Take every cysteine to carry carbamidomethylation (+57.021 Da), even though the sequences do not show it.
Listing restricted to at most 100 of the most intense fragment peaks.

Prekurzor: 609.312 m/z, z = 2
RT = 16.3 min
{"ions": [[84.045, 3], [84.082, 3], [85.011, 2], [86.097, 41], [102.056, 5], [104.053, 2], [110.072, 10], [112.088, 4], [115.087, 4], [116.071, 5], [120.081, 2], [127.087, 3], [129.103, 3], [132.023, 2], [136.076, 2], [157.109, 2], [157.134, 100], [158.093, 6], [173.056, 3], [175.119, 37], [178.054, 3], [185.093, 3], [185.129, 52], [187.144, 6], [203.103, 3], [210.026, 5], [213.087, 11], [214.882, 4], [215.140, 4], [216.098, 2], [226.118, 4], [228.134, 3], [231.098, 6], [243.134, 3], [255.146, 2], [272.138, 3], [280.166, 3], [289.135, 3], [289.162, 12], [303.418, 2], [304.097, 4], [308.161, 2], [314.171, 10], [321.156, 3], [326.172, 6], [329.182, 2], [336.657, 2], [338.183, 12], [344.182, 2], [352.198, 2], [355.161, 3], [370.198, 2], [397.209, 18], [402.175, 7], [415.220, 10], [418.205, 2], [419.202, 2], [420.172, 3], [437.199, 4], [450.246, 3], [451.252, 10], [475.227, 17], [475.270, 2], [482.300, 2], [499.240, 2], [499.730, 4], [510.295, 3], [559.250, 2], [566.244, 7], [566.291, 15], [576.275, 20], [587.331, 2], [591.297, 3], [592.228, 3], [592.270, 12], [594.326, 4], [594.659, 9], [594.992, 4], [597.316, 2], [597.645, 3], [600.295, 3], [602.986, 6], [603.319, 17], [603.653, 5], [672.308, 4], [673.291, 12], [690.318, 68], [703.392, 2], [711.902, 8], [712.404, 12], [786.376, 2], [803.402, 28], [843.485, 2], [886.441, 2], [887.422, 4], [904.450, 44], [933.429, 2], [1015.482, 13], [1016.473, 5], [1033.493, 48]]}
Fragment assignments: 84.045 [Imm-E-H2O]; 86.097 [Imm-L/I]; 102.056 [Imm-E]; 112.088 [Imm-R-NH3]; 157.109 [y1-H2O]; 157.134 [a2]; 158.093 [y1-NH3]; 175.119 [y1]; 185.129 [b2]; 187.144 [int. TI-CO]; 203.103 [int. ET-CO]; 213.087 [int. ET-H2O]; 215.140 [int. TI]; 216.098 [int. NT]; 228.134 [int. IN]; 231.098 [int. ET]; 243.134 [int. IE]; 272.138 [y2-NH3]; 289.162 [y2]; 314.171 [b3]; 326.172 [int. IET-H2O]; 329.182 [int. TIN]; 336.657 [y6-H2O 2+]; 344.182 [int. IET]; 397.209 [b4-H2O]; 415.220 [b4]; 418.205 [y3]; 475.227 [y4]; 510.295 [b5-H2O]; 559.250 [y5-NH3]; 576.275 [y5]; 672.308 [y6-H2O]; 673.291 [y6-NH3]; 690.318 [y6]; 786.376 [y7-NH3]; 803.402 [y7]; 886.441 [y8-H2O]; 887.422 [y8-NH3]; 904.450 [y8]; 1015.482 [y9-H2O]; 1016.473 [y9-NH3]; 1033.493 [y9]
Peptide: AIETINTGENR
Confidence: firm, 99%
Other candidates: none
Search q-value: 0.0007; Protein match: Putative Response regulator, CheY-like (NITINOP_1548, A0A0S4KVV2); Position in protein: 52-62; Order not shown by the fragments: A1-I2

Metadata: Species of origin: Candidatus Nitrospira inopinata. Cleavage enzyme: trypsin. The spectra come from Q Exactive HF, and fragmentation was by HCD.